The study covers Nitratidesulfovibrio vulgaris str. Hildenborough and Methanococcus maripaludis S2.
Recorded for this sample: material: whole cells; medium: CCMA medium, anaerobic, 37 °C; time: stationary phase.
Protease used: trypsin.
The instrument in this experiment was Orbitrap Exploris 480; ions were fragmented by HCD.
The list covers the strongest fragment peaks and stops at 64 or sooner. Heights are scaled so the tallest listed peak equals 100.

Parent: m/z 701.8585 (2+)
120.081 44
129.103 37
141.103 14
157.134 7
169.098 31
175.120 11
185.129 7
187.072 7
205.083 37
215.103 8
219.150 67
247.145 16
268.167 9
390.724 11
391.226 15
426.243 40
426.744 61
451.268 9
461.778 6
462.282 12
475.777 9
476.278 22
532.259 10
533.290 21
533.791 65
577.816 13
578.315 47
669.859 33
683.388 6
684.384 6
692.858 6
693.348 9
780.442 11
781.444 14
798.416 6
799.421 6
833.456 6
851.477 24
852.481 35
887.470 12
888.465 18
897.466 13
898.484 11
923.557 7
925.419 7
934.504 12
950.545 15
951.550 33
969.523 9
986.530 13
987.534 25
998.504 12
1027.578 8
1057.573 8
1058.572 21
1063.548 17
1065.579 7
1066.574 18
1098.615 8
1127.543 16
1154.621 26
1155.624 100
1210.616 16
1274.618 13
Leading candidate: KFETAM[+15.9949]LDYLR (0.90)
Molecular formula: C63H99N15O19S; Backbone bonds with an ion: 6 of 10; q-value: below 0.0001; Order not fixed by the main ion series: A5-D8, Y9-L10
Marked peaks: {"F immonium": 120.081, "parent-CH4SO^2+": 669.859, "y9-CH4SO": 1063.548, "y10-CH4SO": 1210.616, "y9": 1127.543, "y10": 1274.618, "y7": 897.466, "y8": 998.504, "y8-CH4SO": 934.504, "y1": 175.120, "y3": 451.268, "parent-NH3^2+": 693.348, "parent-H2O^2+": 692.858, "y7-CH4SO": 833.456}